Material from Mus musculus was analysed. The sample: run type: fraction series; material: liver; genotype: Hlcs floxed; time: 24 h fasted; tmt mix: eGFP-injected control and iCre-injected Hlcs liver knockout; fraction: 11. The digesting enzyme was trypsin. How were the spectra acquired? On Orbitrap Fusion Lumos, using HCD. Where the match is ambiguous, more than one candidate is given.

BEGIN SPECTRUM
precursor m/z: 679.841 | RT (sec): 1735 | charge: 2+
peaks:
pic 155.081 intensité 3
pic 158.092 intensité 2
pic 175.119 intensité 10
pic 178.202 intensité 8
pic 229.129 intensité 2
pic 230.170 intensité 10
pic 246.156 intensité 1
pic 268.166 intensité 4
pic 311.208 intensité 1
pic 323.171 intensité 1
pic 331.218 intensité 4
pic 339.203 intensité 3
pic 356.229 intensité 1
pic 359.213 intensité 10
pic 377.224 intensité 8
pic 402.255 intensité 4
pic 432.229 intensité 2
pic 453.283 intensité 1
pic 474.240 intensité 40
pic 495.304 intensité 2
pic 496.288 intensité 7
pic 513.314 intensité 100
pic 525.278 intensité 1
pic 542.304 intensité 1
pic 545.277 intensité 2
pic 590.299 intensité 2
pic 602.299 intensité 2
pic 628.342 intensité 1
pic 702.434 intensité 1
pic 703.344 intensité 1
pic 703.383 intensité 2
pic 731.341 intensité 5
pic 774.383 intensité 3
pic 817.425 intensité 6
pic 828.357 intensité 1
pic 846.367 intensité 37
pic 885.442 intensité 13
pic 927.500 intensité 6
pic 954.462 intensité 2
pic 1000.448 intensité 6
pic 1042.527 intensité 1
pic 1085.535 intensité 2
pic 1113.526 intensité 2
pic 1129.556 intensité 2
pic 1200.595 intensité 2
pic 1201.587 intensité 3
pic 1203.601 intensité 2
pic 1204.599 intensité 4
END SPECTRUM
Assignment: (tmt)-EN(deam)AGEDPGLAR
Confidence: secure
Other contenders: n/a
Mods: a TMT 6/10/11-plex tag on the N-terminus and deamidation on N2
Elemental formula: C53[13C]4H92N15[15N]O22
Calculated monoisotopic mass: 1357.6677 Da
Bonds covered: 9 of 10
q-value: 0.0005
From protein: Dermcidin (DCD, P81605)
Explained peaks:
- 175.119: y1
- 246.156: y2
- 513.314: y5
- 628.342: y6
- 885.442: y9
- 359.213: b1
- 474.240: b2
- 545.277: b3
- 602.299: b4
- 731.341: b5
- 846.367: b6
- 1000.448: b8
- 1113.526: b9
- 158.092: y1-NH3
- 229.129: y2-NH3
- 496.288: y5-NH3
- 828.357: b6-H2O
- 331.218: a1
- 703.344: a5
- 1085.535: a9
- 155.081: int PG
- 268.166: int PGL
- 339.203: int PGLA
- 230.170: tag ion